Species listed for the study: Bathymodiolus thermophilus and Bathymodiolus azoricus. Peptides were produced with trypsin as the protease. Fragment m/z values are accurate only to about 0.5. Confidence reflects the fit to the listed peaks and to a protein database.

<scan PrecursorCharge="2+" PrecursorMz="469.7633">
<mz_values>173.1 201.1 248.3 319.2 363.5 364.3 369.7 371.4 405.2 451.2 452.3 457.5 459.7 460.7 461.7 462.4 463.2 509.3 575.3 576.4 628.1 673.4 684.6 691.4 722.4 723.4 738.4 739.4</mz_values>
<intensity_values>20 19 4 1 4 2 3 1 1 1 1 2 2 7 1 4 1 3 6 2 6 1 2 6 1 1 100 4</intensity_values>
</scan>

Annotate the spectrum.
248.3	y2 +TK
462.4	y4 +VD
575.3	y5 +I
738.4	y6 +Y
369.7	y6^2
201.1	b2 +TV
691.4	b6
173.1	a2
460.7	prec-H2O^2
463.2	y4 M+1
739.4	y6 M+1

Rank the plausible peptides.
TVYIVDTK
Reliability: 0.99